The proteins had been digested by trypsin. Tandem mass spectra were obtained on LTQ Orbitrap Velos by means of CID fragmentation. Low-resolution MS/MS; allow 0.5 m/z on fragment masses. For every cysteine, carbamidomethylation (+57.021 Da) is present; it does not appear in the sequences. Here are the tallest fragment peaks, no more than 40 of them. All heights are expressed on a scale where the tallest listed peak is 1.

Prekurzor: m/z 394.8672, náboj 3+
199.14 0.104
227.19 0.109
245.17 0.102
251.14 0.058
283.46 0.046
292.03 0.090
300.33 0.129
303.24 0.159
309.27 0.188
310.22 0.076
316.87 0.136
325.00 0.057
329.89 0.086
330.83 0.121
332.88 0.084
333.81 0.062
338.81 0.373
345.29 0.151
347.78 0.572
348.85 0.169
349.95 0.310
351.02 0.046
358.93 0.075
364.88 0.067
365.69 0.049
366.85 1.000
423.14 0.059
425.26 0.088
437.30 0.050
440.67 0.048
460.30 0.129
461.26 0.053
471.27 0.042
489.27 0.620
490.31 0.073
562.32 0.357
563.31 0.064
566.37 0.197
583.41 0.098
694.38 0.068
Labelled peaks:
ion	m/z
y2	303.24
y4	489.27
y4²⁺	245.17
y5²⁺	309.27
b2	251.14
b4	437.30
b5	566.37
b6	694.38
b6²⁺	347.78
b8²⁺	440.67
y4-H2O	471.27
b6-H2O²⁺	338.81
y4 M+1	490.31
Peptide: LHVSEQN[Deamidated]AQR [good]
Mass error: +0.7 ppm | Share of listed intensity explained: 40% | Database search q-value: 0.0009 | Order not fixed by the main ion series: L1-H2, V3-S4, N7-A8, Q9-R10